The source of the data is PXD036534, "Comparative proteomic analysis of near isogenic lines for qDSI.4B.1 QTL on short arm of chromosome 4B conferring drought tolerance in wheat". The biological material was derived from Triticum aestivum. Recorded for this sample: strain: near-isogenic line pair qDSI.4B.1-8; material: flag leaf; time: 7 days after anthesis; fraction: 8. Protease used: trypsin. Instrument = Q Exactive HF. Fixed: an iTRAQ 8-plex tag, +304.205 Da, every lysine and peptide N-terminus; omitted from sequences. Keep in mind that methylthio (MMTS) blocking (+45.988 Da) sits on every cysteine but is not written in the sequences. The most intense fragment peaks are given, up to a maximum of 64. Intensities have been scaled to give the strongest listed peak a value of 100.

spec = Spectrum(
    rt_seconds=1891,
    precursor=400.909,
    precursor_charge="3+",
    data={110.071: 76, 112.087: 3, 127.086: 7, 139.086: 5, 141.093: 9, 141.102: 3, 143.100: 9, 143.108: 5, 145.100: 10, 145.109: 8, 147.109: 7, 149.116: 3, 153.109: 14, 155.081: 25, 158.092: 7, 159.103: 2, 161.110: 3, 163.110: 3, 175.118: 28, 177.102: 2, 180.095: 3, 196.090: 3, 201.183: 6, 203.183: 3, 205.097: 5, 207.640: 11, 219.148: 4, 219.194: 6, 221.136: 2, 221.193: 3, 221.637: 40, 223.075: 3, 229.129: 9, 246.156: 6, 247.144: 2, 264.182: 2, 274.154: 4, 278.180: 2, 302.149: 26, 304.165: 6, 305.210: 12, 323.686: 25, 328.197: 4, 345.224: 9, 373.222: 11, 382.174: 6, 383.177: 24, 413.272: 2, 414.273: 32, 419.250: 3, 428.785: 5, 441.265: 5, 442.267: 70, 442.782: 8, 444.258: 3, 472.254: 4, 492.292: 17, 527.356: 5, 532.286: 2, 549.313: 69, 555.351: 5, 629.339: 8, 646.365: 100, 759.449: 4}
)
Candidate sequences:
* HLPGFVAR (0.99)
Modifications: only the fixed ones
Calculated mass: 1199.7082 Da
Share of listed intensity explained: 76%
Backbone bonds with an ion: 7 of 7
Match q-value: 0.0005
Measured neutral mass: 1199.705 Da
Stretches of unproven order: none
Assignments: y6 at 646.365, Imm-H at 110.071, b1 at 442.267, y5 at 549.313, b1^2+ at 221.637, a1 at 414.273, y1 at 175.118, internal-PGF at 302.149, y6^2+ at 323.686, internal-PG at 155.081, y4 at 492.292, intact tag at 305.210, y2-NH3 at 229.129, y3 at 345.224, y6-NH3 at 629.339, internal-PG-CO at 127.086, y1-NH3 at 158.092, y2 at 246.156, internal-GFV at 304.165, internal-GF at 205.097, b2 at 555.351, a2 at 527.356, y7 at 759.449, y3-NH3 at 328.197, internal-PGFVA at 472.254, internal-FV-CO at 219.148, Imm-R-NH3 at 112.087, internal-GF-CO at 177.102, y5-NH3 at 532.286, internal-FV at 247.144, b2^2+ at 278.180